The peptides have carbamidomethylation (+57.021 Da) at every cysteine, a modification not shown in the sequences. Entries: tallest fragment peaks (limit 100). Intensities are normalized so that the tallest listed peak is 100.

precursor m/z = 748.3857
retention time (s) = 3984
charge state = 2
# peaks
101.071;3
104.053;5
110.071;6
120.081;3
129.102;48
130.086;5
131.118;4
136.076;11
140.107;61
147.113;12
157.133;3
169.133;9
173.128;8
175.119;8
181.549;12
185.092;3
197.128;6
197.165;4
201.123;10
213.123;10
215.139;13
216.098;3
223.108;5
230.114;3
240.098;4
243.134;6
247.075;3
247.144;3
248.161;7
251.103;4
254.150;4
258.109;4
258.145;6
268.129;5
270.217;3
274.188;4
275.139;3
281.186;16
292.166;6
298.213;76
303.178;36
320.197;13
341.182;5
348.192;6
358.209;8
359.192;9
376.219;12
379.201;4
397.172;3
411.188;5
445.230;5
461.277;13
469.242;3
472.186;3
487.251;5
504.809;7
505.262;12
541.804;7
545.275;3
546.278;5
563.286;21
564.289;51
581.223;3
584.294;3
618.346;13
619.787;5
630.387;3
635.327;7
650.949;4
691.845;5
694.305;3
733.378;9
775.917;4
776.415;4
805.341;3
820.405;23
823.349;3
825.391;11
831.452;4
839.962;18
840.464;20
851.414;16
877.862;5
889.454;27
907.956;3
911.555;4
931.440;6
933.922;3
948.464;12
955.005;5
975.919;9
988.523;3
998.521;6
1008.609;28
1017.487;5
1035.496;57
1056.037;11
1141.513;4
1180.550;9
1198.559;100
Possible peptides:
- LK(+56.03)YSQSDLEQTK: very likely, 90%
Mods: propionylation on K2; Calculated monoisotopic mass: 1494.7566 Da; Mass error: +0.2 ppm; Neutral mass: 1494.757 Da
Annotated peaks: 101.071 [imm Q], 129.102 [y1-H2O], 130.086 [y1-NH3], 136.076 [imm Y], 147.113 [y1], 248.161 [y2], 270.217 [a2], 281.186 [b2-NH3], 298.213 [b2], 358.209 [y3-H2O], 359.192 [y3-NH3], 376.219 [y3], 461.277 [b3], 487.251 [y4-H2O], 505.262 [y4], 563.286 [K(+56.03)YSQ internal], 618.346 [y5], 691.845 [y11++], 733.378 [y6], 820.405 [y7], 931.440 [y8-NH3], 948.464 [y8], 1017.487 [y9-H2O], 1035.496 [y9], 1180.550 [y10-H2O], 1198.559 [y10]

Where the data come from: Species in the dataset: Escherichia coli and Homo sapiens. Live, formaldehyde-fixed or fixed+permeabilized A549 cells labeled with 1 mM NHS ester for 30 min, Tris-quenched, formaldehyde reversed by boiling, SP3 cleanup, trypsin digest, C18 ZipTip; nanoLC C18 50 cm, Orbitrap Eclipse DDA stepped HCD. The sample was digested using trypsin. The peptide ions were fragmented by HCD; the mass spectrometer was Orbitrap Eclipse.